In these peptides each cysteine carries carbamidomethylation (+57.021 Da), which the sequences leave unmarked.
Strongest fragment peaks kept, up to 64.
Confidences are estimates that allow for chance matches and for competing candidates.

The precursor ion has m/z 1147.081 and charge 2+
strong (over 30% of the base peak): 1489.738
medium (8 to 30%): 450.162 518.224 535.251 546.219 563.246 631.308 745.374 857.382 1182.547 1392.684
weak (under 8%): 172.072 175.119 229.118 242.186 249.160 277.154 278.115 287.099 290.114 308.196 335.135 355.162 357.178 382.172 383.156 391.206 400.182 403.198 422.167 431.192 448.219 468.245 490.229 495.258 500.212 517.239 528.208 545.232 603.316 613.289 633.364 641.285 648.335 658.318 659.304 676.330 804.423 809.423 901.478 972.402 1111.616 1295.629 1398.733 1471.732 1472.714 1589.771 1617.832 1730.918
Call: LDGNYLKPPIPLDLMMCFR (confidence 99%)
Molecular formula: C104H165N25O27S3
Monoisotopic mass: 2292.1469 Da
Share of listed intensity explained: 83%
Backbone bonds with an ion: 11 of 18
From protein: Prolargin (PRELP, P51888)
Position in protein: 357-375
Organism: Homo sapiens
Assigned peaks: 172.072 internal GN, 175.119 y1, 229.118 b2, 242.186 internal LK, 249.160 internal YL-CO, 277.154 internal YL, 278.115 internal NY, 287.099 internal DGN, 308.196 internal PPI, 335.135 internal GNY, 382.172 b4-H2O, 383.156 b4-NH3, 400.182 b4, 448.219 internal GNYL, 450.162 internal DGNY, 535.251 a5, 545.232 b5-H2O, 546.219 b5-NH3, 563.246 b5, 633.364 internal PPIPLD, 648.335 a6, 658.318 b6-H2O, 659.304 b6-NH3, 676.330 b6, 745.374 y12++, 804.423 b7, 809.423 y13++, 857.382 y6, 901.478 b8, 972.402 y7, 1111.616 b10, 1182.547 y9, 1295.629 y10, 1392.684 y11, 1471.732 y12-H2O, 1472.714 y12-NH3, 1489.738 y12, 1617.832 y13, 1730.918 y14

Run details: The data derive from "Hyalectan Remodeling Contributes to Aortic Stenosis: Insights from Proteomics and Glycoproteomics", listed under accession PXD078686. The analysed material came from Homo sapiens. Sample conditions: material: aortic valve leaflet; extract: 4 M guanidine hydrochloride extract (core matrisome), deglycosylated. Enzyme: trypsin. Run on Q Exactive HF, fragmented with HCD.